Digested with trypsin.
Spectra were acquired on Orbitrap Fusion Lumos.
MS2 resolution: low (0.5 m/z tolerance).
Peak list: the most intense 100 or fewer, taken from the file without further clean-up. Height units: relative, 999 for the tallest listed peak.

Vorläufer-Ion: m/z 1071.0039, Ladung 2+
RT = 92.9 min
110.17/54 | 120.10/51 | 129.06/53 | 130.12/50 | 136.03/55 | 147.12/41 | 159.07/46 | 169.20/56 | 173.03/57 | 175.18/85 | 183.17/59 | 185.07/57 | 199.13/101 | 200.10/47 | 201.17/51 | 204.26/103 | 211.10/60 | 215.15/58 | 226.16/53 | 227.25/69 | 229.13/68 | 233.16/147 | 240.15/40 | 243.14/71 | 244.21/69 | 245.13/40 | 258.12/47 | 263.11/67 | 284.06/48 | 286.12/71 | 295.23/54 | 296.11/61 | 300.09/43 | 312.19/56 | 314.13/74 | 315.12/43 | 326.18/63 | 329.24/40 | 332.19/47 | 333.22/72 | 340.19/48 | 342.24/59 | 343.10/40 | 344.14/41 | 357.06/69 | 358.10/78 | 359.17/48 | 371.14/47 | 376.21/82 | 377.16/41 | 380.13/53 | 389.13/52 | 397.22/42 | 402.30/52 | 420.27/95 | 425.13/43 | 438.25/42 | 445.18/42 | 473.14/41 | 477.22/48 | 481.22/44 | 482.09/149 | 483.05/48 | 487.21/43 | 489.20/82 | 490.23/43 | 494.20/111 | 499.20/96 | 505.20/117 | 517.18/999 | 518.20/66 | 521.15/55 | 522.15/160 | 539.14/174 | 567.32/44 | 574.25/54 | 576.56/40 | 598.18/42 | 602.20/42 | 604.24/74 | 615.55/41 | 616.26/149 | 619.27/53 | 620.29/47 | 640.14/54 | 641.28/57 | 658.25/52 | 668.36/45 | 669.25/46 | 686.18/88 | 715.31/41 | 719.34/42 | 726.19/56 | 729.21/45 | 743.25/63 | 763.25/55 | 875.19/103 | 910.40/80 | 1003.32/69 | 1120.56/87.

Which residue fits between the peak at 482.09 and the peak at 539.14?
The gap equals 57.05 and corresponds to glycine (G), which has a residue mass of 57.02.

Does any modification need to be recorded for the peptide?
Affirmative: cyclisation to pyroglutamate on the N-terminus.

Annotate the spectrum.
- 517.18: y5
- 539.14: b7
- 522.15: b7-NH3
- 482.09: b6
- 616.26: y6
- 204.26: y2
- 499.20: y5-H2O
- 420.27: y4
- 686.18: b8
- 1120.56: y10
- 910.40: y8
- 333.22: y3
- 1003.32: b11-H2O
- 518.20: y5 isotope
- 743.25: b9
- 726.19: b9-NH3
- 521.15: b7-H2O
- 763.25: y7
- 136.03: Imm-Y
- 129.06: y1-H2O
- 658.25: a8
- 120.10: Imm-F
- 483.05: b6 isotope
- 669.25: b8-NH3
- 425.13: b5
- 147.12: y1
- 715.31: a9

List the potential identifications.
1. [Gln->pyro-Glu]-QAAGNGGFGYDPIFFVPSEGK (confidence 99%)

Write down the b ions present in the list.
b5, b6, b7, b8 and b9.